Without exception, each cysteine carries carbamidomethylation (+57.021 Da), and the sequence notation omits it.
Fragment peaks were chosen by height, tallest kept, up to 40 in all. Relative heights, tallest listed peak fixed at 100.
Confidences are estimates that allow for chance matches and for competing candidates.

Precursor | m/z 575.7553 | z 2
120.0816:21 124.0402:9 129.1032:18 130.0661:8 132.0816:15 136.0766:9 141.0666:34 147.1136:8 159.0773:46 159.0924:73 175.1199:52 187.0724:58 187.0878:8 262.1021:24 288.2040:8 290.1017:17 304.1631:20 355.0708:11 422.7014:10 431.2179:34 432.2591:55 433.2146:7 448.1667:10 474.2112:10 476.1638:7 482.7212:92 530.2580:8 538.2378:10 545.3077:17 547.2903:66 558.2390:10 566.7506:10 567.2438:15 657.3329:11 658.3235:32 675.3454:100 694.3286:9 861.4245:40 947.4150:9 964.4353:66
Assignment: ECWQDKER
ID confidence: near certain
Theoretical neutral mass: 1149.4873 Da; Error: +7.6 ppm; From protein: Phenylethanolamine N-methyltransferase (PNMT, P11086); Order taken from the database: E1-C2
Fragment assignments: 159.09 is W immonium, 175.12 is y1, 304.16 is y2, 422.70 is y6-NH3²⁺, 431.22 is y6²⁺, 432.26 is y3, 448.17 is a3, 476.16 is b3, 530.26 is y4-NH3, 547.29 is y4, 566.75 is p-H2O²⁺, 567.24 is p-NH3²⁺, 657.33 is y5-H2O, 658.32 is y5-NH3, 675.35 is y5, 861.42 is y6

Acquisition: Material from Homo sapiens was analysed. Ions fragmented via HCD.